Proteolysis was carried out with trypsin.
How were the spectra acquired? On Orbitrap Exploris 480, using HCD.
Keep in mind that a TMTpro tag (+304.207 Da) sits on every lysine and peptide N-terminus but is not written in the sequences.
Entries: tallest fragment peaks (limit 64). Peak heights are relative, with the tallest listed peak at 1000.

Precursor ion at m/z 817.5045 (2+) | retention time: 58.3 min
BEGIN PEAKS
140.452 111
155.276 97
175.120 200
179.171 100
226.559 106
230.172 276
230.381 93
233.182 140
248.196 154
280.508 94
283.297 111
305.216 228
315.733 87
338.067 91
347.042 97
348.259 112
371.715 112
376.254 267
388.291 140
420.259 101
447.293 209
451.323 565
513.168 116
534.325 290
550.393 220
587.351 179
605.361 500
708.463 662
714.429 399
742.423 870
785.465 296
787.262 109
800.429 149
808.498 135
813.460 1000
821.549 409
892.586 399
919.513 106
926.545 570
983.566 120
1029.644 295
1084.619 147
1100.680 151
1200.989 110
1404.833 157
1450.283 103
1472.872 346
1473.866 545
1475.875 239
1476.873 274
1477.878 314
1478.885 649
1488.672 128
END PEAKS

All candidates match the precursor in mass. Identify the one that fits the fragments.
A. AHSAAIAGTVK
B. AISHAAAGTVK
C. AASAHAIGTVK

C, that is, AASAHAIGTVK.

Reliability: very strong, 99%
Annotation: 451.323 is y1 | 550.393 is y2 | 708.463 is y4 | 821.549 is y5 | 892.586 is y6 | 1029.644 is y7 | 1100.680 is y8 | 376.254 is b1 | 447.293 is b2 | 534.325 is b3 | 605.361 is b4 | 742.423 is b5 | 371.715 is b5^2+ | 813.460 is b6 | 926.545 is b7 | 983.566 is b8 | 1084.619 is b9 | 587.351 is b4-18 | 348.259 is a1 | 714.429 is a5 | 785.465 is a6 | 808.498 is p-18^2+ | 305.216 is cleaved tag